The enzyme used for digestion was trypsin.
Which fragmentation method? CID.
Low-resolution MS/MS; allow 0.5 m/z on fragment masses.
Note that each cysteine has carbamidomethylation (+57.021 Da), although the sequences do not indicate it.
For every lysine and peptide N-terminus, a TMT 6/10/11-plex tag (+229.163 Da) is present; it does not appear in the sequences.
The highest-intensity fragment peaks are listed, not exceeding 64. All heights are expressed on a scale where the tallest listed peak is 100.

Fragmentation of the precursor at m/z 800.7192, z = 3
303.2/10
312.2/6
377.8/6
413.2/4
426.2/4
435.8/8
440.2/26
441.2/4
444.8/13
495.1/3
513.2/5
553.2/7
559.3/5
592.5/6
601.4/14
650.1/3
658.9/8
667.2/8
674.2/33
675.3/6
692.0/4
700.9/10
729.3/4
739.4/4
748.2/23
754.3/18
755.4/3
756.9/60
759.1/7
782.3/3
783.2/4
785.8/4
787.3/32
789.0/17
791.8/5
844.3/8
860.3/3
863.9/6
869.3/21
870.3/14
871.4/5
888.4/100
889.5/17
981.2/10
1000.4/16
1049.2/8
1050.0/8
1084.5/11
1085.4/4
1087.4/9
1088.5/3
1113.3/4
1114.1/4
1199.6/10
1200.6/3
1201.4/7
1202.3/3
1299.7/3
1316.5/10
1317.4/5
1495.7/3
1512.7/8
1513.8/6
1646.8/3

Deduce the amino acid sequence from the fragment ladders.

The neutral mass is 2399.136 Da for the 3+ precursor at m/z 800.7192.

y ladder as read from the C-terminus, with water plus a proton (19.018) as the base:
y2 303.2: +284.2 = perhaps F + H, or H + M(+15.99), or Q + R (order unknown)
y3 440.2: +137.0 = H
y4 553.2: +113.0 = L/I
y5 667.2: +114.0 = N
y6 754.3: +87.1 = S
y7 869.3: +115.0 = D
y8 1000.4: +131.1 = M
y9 1087.4: +87.0 = S
y10 1201.4: +114.0 = N
y11 1316.5: +115.1 = D
y13 1512.7: +196.2 = perhaps P + V (order unknown)
From the last y ion to the intact peptide (MH+): 887.4 = a gap of unknown composition

b series from the N-terminal end, starting value H+ (1.007):
b 559.3: +558.3 = a gap of unknown composition
b 674.2: +114.9 = D
b 787.3: +113.1 = L/I
b 888.4: +101.1 = T
b 1084.5: +196.1 = perhaps P + V (order unknown)
b 1199.6: +115.1 = D
b 1646.8: +447.2 = a gap of unknown composition

What the steps support is (558.3 Da)DLT(196.1 Da)DNSMDSNLH(284.2 Da); they leave the rest open. Each L may be isoleucine.

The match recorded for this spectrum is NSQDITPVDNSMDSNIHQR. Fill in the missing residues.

The gap of 558.3 is (tmt)-NSQ, calculated 558.296.
The gap of 196.1 is PV, calculated 196.121.
The gap of 284.2 is QR, calculated 284.160.
Calculated mass 2399.134 Da; observed 2399.136 Da.

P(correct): 99%
Annotated peaks: 303.2 (y2), 377.8 (y6^2), 413.2 (b2-18), 440.2 (y3), 441.2 (y3 iso1), 444.8 (b6^2), 553.2 (y4), 559.3 (b3), 601.4 (y10^2), 658.9 (y11^2), 667.2 (y5), 674.2 (b4), 675.3 (b4 iso1), 700.9 (b11^2), 748.2 (y13-17^2 or y13-18^2), 754.3 (y6), 755.4 (y6 iso1), 756.9 (y13^2), 787.3 (b5), 860.3 (a6), 863.9 (y15^2), 869.3 (y7), 888.4 (b6), 889.5 (b6 iso1), 981.2 (b16^2), 1000.4 (y8), 1084.5 (b8), 1085.4 (b8 iso1), 1087.4 (y9), 1088.5 (y9 iso1), 1199.6 (b9), 1200.6 (b9 iso1), 1201.4 (y10), 1202.3 (y10 iso1), 1316.5 (y11), 1317.4 (y11 iso1), 1512.7 (y13), 1513.8 (y13 iso1), 1646.8 (b13)